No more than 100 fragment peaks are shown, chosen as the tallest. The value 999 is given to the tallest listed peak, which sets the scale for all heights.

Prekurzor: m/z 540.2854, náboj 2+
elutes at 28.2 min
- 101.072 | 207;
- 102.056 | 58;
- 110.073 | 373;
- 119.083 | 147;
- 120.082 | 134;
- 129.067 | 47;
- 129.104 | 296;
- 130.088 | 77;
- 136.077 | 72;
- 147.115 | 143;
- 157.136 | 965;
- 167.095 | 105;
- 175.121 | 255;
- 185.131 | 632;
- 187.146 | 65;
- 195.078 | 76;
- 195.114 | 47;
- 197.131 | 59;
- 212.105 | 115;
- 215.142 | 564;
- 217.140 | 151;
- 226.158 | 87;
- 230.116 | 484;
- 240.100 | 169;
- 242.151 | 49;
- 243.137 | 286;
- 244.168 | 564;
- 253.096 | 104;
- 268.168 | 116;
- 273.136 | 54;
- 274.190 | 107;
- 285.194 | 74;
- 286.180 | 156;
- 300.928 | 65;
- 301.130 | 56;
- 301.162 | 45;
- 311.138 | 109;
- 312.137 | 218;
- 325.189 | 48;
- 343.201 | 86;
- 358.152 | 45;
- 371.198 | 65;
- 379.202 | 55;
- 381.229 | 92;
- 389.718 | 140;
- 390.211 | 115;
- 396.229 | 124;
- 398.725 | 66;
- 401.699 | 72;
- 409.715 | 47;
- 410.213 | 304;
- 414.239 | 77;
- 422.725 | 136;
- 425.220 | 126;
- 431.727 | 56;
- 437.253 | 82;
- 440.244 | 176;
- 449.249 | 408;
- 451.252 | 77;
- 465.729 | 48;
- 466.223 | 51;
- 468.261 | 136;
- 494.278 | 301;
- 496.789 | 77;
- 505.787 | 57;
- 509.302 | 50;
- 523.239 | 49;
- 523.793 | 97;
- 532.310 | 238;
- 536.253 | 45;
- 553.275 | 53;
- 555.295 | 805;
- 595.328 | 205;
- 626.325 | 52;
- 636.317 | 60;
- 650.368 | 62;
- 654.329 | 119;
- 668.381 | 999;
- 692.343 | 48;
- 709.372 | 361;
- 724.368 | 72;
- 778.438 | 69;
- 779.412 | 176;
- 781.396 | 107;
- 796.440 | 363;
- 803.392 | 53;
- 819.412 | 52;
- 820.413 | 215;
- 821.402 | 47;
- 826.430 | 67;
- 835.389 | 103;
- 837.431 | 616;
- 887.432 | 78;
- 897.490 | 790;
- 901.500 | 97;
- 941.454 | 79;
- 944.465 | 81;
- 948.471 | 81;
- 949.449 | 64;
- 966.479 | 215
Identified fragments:
y1 +R 175.121
y2 +V 274.190
y3 +Y 437.253
y4 +G 494.278
y5 +T 595.328
y6 +N 709.372
y7 +Q 837.431
y8 +E 966.479
b2 +IE 243.137
b3 +Q 371.198
y6-NH3 692.343
y7-H2O 819.412
y7-NH3 820.413
y7-H2O++ 410.213
y8-H2O 948.471
y8-NH3 949.449
b8-H2O 887.432
a2 215.142
a3 343.201
imm. Q 101.072
imm. E 102.056
imm. Y 136.077
Interpretation: IEQNTGYVR, 99%
Monoisotopic mass: 1078.5407 Da; Mass error: +14.4 ppm; Explained intensity: 25%; Bonds covered: 8 of 8; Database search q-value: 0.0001; Protein: UDP-N-acetylglucosamine--peptide N-acetylglucosaminyltransferase GtfA subunit (gtfA, A0ABM9V643); Organism: Leuconostoc gasicomitatum; Order not fixed by the main ion series: none

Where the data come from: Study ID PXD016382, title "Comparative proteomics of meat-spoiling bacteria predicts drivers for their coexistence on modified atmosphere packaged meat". Conditions of this sample: material: bacterial cells; medium: meat simulation medium; time: exponential growth phase. Protein digestion was performed with trypsin. Run on Q Exactive HF-X, fragmented with HCD.